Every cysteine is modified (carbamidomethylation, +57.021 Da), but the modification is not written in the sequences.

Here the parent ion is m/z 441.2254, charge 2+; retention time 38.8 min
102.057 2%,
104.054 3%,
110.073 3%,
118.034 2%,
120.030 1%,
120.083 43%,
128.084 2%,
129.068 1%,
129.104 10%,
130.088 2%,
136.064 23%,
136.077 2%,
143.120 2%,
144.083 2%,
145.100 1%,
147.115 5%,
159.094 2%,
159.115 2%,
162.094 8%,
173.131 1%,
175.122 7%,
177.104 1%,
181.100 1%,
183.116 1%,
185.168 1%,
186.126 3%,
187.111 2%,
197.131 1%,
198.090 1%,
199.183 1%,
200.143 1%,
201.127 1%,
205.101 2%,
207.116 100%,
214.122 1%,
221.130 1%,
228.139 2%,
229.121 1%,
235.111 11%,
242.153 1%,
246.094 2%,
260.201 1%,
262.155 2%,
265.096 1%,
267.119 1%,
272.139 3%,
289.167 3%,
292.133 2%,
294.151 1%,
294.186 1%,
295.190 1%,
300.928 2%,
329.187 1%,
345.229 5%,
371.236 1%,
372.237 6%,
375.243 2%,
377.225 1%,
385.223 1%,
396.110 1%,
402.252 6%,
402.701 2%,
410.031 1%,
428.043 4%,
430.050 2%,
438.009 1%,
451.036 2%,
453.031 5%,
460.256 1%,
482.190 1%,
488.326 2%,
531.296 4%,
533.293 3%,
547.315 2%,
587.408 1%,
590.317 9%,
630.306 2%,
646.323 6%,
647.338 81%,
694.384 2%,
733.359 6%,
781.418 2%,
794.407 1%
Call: SFGGMINR, 99%
Modified residues: none; Chemical formula: C37H60N12O11S; Theoretical neutral mass: 880.4225 Da; Share of listed intensity explained: 64%; Bonds covered: 7 of 7; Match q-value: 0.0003; Protein match: Alpha/beta hydrolase (BTBSAS_10159, A0A1D2K056); Taxon: Brochothrix thermosphacta; Precursor neutral mass: 880.436 Da
Ion assignments:
104.054 M immonium
120.083 F immonium
175.122 y1
177.104 internal-FG-CO
200.143 internal-IN-CO
205.101 internal-FG
207.116 a2
228.139 internal-IN
235.111 b2
246.094 internal-GGM
272.139 y2-NH3
289.167 y2
292.133 b3
385.223 y3-NH3
402.252 y3
533.293 y4
590.317 y5
630.306 y6-NH3
647.338 y6
794.407 y7

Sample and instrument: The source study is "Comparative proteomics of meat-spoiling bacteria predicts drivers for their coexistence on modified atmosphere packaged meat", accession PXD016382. Enzymatic digestion was performed using trypsin. Setup: Q Exactive HF-X, HCD.